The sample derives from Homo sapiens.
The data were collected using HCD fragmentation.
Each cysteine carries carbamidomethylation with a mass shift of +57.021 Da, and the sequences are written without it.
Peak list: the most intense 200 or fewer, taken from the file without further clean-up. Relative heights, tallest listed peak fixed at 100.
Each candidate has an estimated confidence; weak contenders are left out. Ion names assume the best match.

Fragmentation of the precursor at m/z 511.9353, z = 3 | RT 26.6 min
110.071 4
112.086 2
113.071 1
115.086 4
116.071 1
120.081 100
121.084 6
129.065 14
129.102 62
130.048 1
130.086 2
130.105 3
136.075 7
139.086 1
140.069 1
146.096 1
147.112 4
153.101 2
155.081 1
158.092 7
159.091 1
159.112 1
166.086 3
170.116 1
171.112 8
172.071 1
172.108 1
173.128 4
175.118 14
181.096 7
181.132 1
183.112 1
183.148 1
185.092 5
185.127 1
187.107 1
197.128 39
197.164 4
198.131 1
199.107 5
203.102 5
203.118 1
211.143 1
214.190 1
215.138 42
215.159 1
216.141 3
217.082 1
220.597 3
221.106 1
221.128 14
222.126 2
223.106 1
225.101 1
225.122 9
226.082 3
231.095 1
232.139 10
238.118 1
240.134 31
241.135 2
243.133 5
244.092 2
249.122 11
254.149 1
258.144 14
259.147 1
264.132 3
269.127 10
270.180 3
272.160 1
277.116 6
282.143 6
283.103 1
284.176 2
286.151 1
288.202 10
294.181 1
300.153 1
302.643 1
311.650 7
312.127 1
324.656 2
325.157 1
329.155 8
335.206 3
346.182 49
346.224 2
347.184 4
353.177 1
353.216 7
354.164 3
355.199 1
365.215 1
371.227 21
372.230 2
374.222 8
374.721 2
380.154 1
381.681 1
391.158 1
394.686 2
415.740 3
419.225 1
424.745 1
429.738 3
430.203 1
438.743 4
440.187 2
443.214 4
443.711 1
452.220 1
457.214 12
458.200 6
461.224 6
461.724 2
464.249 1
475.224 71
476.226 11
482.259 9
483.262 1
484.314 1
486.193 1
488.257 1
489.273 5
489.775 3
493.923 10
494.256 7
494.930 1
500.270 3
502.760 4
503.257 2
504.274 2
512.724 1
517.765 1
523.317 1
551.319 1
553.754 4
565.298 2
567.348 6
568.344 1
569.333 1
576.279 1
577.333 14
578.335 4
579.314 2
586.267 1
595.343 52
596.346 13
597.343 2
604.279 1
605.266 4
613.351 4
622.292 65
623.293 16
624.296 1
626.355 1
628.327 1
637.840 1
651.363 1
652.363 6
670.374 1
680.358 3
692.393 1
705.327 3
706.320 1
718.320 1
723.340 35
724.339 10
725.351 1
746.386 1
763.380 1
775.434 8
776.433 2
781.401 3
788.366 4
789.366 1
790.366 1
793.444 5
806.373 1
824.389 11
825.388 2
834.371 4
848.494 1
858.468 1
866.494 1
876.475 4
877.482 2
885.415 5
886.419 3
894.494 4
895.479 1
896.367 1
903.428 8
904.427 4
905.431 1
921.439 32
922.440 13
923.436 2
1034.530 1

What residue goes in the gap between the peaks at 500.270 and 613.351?
Gap of 113.081 observed, consistent with residue mass 113.084 for leucine or isoleucine (L/I).

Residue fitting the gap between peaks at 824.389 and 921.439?
The spacing comes out at 97.050. That corresponds to proline (P), residue mass 97.053.

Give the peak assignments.
175.118 → y1
232.139 → y2
346.182 → y3
475.224 → y4
238.118 → y4^2+
622.292 → y5
311.650 → y5^2+
723.340 → y6
824.389 → y7
921.439 → y8
461.224 → y8^2+
1034.530 → y9
517.765 → y9^2+
243.133 → b2
500.270 → b4
613.351 → b5
158.092 → y1-NH3
329.155 → y3-NH3
457.214 → y4-H2O
458.200 → y4-NH3
604.279 → y5-H2O
605.266 → y5-NH3
302.643 → y5-H2O^2+
705.327 → y6-H2O
806.373 → y7-H2O
903.428 → y8-H2O
452.220 → y8-H2O^2+
225.122 → b2-H2O
354.164 → b3-H2O
482.259 → b4-H2O
595.343 → b5-H2O
692.393 → b6-H2O
793.444 → b7-H2O
894.494 → b8-H2O
895.479 → b8-NH3
215.138 → a2
171.112 → int. PT-CO
172.071 → int. NG
181.096 → int. PT-H2O
183.148 → int. IP-CO
185.092 → int. TT-H2O
199.107 → int. PT
203.102 → int. TT
211.143 → int. IP
221.128 → int. TF-CO
226.082 → int. EN-H2O
240.134 → int. EK-H2O
244.092 → int. EN
249.122 → int. TF
258.144 → int. EK
277.116 → int. FE
282.143 → int. PTT-H2O
300.153 → int. PTT
353.216 → int. IEK-H2O
371.227 → int. IEK
391.158 → int. FEN
484.314 → int. IEKI
112.086 → imm(R-NH3)
120.081 → imm(F)
121.084 → imm(F) iso1
216.141 → a2 iso1
241.135 → int. EK-H2O iso1
259.147 → int. EK iso1
347.184 → y3 iso1
372.230 → int. IEK iso1
461.724 → y8^2+ iso1
476.226 → y4 iso1
483.262 → b4-H2O iso1
596.346 → b5-H2O iso1
623.293 → y5 iso1
624.296 → y5 iso2
724.339 → y6 iso1
825.388 → y7 iso1
904.427 → y8-H2O iso1
905.431 → y8-H2O iso2
922.440 → y8 iso1
923.436 → y8 iso2

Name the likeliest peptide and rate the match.
EIEKIPTTFENGR
Confidence: confident, 99%

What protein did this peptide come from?
Apolipoprotein D (APOD, P05090), residues 48 to 60.

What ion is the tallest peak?
mz=120.081; ion=imm(F); description=the immonium ion of phenylalanine

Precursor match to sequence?
We calculate m/z 511.9351, so the error is +0.4 ppm.